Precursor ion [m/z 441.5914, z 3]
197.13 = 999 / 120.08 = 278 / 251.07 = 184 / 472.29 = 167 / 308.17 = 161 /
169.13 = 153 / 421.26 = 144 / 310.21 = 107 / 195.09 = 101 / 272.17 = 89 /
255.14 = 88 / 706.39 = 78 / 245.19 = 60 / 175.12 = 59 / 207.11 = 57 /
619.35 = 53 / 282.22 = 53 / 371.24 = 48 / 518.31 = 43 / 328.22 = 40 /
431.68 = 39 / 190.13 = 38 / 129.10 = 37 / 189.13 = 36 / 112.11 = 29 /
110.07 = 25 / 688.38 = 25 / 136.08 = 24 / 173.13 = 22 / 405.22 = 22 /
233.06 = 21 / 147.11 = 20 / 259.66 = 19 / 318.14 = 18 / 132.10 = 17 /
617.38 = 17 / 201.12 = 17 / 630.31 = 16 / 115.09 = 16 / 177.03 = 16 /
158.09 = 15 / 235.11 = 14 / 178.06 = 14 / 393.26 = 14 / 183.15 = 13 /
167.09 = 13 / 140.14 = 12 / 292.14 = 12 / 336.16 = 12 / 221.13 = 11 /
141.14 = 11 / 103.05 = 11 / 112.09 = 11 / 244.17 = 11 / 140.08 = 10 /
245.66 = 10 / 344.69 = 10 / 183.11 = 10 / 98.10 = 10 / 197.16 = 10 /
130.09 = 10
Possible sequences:
1. GHILPVSFTVPR 0.99
Modifications: none | Elemental formula: C62H99N17O15 | Calculated monoisotopic mass: 1321.7507 Da | Precursor error: +1.3 ppm | Bond coverage: 10 of 11 | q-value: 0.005 | Residues whose order the peaks leave open: G1-H2
Fragment ions: y1 (175.12), y2 (272.17), y3 (371.24), y4 (472.29), y5 (619.35), y6 (706.39), b2 (195.09), b3 (308.17), b4 (421.26), b5 (518.31), b5 2+ (259.66), b6 (617.38), y1-NH3 (158.09), y2-NH3 (255.14), y6-H2O (688.38), y6-H2O 2+ (344.69), a2 (167.09), a4 (393.26), int(LPV) (310.21), int(SFT-H2O) (318.14), int(SFT) (336.16), imm H (110.07), imm R-NH3 (112.09), imm F (120.08)

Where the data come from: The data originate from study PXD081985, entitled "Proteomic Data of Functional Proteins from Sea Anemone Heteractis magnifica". Experimental condition: organism: Heteractis magnifica; material: tentacle tissue. The proteins were cleaved with trypsin. Fragmentation was carried out by HCD, with Q Exactive as the instrument.